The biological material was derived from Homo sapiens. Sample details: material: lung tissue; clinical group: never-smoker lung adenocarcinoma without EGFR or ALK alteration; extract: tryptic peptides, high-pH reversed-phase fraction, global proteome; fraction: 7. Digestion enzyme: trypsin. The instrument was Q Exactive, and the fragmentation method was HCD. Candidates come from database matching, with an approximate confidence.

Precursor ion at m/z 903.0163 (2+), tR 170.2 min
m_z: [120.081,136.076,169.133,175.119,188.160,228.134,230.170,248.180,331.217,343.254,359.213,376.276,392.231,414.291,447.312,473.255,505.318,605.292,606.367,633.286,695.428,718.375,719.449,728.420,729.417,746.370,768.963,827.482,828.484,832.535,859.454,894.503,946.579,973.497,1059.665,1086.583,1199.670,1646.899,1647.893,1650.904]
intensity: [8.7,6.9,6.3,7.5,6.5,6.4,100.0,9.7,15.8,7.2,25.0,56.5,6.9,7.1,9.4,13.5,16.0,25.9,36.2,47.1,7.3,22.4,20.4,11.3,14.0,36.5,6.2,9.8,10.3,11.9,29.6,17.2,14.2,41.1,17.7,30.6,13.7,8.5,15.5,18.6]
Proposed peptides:
1) [TMT6plex]-ENC[Carbamidomethyl]ILNLLTEK[TMT6plex] [0.99]
Modified residues: a TMT 6/10/11-plex tag on the N-terminus, carbamidomethylation on C3 and a TMT 6/10/11-plex tag on K11
Chemical formula: C73[13C]8H139N17[15N]2O24S
Mass error: +0.6 ppm
Bond coverage: 10 of 10
Organism: Homo sapiens
Peak labels: 228.134 int. LN, 230.170 cleaved tag, 331.217 a1, 359.213 b1, 376.276 y1, 473.255 b2, 505.318 y2, 605.292 a3, 606.367 y3, 633.286 b3, 718.375 a4, 719.449 y4, 746.370 b4, 832.535 y5, 859.454 b5, 894.503 precursor-NH3^2+, 946.579 y6, 973.497 b6, 1059.665 y7, 1086.583 b7, 1199.670 b8